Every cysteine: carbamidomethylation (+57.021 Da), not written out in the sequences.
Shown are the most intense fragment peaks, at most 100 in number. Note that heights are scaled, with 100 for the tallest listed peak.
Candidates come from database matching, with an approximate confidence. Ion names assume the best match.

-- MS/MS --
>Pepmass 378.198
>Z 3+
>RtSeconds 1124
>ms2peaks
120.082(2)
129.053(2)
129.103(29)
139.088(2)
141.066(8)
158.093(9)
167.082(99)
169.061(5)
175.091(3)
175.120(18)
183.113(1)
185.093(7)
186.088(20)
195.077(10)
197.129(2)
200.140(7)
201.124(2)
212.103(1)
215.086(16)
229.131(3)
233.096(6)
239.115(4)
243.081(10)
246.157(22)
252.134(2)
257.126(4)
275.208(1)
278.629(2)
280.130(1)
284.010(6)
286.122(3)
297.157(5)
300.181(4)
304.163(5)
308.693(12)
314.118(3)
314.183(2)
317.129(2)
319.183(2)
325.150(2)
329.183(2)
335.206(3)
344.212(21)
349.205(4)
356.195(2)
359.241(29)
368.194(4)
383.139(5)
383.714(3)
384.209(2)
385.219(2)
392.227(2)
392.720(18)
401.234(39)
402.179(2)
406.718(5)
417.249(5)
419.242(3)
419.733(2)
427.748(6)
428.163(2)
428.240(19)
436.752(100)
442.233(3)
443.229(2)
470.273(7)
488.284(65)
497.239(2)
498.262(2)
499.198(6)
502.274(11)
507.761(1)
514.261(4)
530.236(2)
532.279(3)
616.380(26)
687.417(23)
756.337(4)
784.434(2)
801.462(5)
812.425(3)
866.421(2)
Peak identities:
436.75	y8^2+
488.28	y4
401.23	y7^2+
359.24	y3
616.38	y5
687.42	y6
246.16	y2
344.21	y6^2+
186.09	int(AN)
428.24	y8-NH3^2+
392.72	y7-NH3^2+
175.12	y1
308.69	y5^2+
502.27	y9^2+
243.08	b2-H2O
158.09	y1-NH3
200.14	int(AK)
470.27	y4-H2O
499.20	b5-H2O
427.75	y8-H2O^2+
233.10	a2
801.46	y7
756.34	b7-H2O
257.13	int(ANA)
300.18	y5-NH3^2+
314.12	b3-H2O
229.13	y2-NH3
335.21	y6-H2O^2+
428.16	b4-H2O
784.43	y7-NH3
392.23	y7-H2O^2+
443.23	int(NAKE)
329.18	int(AKE)
317.13	int(MAN)
385.22	int(ANAK)
314.18	int(NAK)
Proposed peptide: EMANAKEIAR
Confidence: high, 99%
Not ruled out: nothing close
Modifications: none
Molecular formula: C46H81N15O16S
Calculated monoisotopic mass: 1131.5706 Da
Share of listed intensity explained: 65%
Cleavages seen: 9 of 9
From protein: Tartrate-resistant acid phosphatase type 5 (ACP5, P13686)
Order taken from the database: none

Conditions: Sampled organism(s): Homo sapiens. The protease here was trypsin. Fragmentation used: HCD.